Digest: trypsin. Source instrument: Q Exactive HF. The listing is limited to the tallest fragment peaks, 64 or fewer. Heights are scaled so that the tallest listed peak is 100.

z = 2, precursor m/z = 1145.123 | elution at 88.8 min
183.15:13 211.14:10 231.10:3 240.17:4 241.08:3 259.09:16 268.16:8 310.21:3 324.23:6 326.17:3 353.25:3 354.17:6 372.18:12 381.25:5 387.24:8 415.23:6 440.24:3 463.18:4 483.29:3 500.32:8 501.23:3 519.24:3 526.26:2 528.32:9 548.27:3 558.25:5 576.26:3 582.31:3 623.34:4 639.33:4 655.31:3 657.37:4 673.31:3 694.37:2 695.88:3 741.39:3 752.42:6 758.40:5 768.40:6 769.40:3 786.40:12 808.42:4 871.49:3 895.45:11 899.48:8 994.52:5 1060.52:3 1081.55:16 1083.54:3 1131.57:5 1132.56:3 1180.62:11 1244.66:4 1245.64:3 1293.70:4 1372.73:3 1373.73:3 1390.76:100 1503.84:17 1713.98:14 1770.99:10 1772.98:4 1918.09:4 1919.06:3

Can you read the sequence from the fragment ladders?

A neutral mass of 2288.231 Da follows from the precursor at m/z 1145.123 with charge 2+.

From the C-terminus, the y series, with water plus one proton (19.018) as its origin:
y 623.34: +604.32 = a gap of unknown composition
y 694.37: +71.03 = A
y 808.42: +114.05 = N
y 895.45: +87.03 = S
y 994.52: +99.07 = V
y 1081.55: +87.03 = S
y 1180.62: +99.07 = V
y 1293.70: +113.08 = L/I
y 1390.76: +97.06 = P
y 1503.84: +113.08 = L/I
y 1713.98: +210.14 = possibly L/I + P
y 1770.99: +57.01 = G
Beyond the last y ion, up to the whole peptide (MH+): 518.25 = a gap of unknown composition

Stepping through the b ions from the N-terminus, beginning from a proton (1.007):
b2 259.09: +258.08 = perhaps E + E
b3 372.18: +113.09 = L/I
b4 519.24: +147.06 = F
b5 576.26: +57.02 = G
b6 673.31: +97.05 = P
b7 786.40: +113.09 = L/I
b8 899.48: +113.08 = L/I

What the steps support is (258.08 Da)LFGPLLPLVSVSNA(604.32 Da); they leave the rest open. Any L could be I.

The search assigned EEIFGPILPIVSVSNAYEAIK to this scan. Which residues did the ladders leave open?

EE accounts for the 258.08 gap (calc. 258.085).
YEAIK accounts for the 604.32 gap (calc. 604.322).
Calculated mass 2288.230 Da; observed 2288.231 Da.

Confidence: 0.99
Ions assigned: 1390.76 y(13)+, 1503.84 y(14)+, 1081.55 y(10)+, 259.09 b(2)+, 1713.98 y(16)+, 183.15 int(PI-CO), 786.40 b(7)+, 372.18 b(3)+, 895.45 y(8)+, 1180.62 y(11)+, 1770.99 y(17)+, 211.14 int(PI), 268.16 int(GPI), 899.48 b(8)+, 415.23 int(IFGP), 354.17 b(3)-H2O+, 324.23 int(PIL), 752.42 y(14)++, 558.25 b(5)-H2O+, 758.40 a(7)+, 994.52 y(9)+, 381.25 int(GPIL), 808.42 y(7)+, 1293.70 y(12)+, 623.34 y(5)+, 673.31 b(6)+, 1373.73 y(13)-NH3+, 576.26 b(5)+, 871.49 a(8)+, 695.88 y(13)++, 501.23 b(4)-H2O+, 548.27 a(5)+, 655.31 b(6)-H2O+, 519.24 b(4)+, 241.08 b(2)-H2O+, 310.21 int(PIV), 1372.73 y(13)-H2O+, 231.10 a(2)+, 694.37 y(6)+